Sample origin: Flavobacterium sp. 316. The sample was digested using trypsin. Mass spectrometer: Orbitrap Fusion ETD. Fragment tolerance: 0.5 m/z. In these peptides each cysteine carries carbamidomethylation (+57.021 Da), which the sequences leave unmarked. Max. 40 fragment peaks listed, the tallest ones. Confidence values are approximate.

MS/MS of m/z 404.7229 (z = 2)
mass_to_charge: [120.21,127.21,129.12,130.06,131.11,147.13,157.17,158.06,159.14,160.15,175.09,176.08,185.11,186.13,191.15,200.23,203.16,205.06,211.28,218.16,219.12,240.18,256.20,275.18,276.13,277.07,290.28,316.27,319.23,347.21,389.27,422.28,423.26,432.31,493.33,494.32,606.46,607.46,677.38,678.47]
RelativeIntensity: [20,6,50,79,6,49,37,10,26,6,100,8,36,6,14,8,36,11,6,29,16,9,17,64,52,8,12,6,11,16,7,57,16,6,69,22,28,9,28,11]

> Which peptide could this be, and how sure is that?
{"MAIAFGAK": 0.99}

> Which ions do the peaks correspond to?
120.21 immonium F | 129.12 y1-H2O+ | 130.06 y1-NH3+ | 147.13 y1+ | 175.09 a2+ | 185.11 b2-H2O+ | 200.23 y2-H2O+ | 203.16 b2+ | 218.16 y2+ | 275.18 y3+ | 316.27 b3+ | 422.28 y4+ | 423.26 y4+ isotope | 493.33 y5+ | 494.32 y5+ isotope | 606.46 y6+ | 607.46 y6+ isotope | 677.38 y7+ | 678.47 y7+ isotope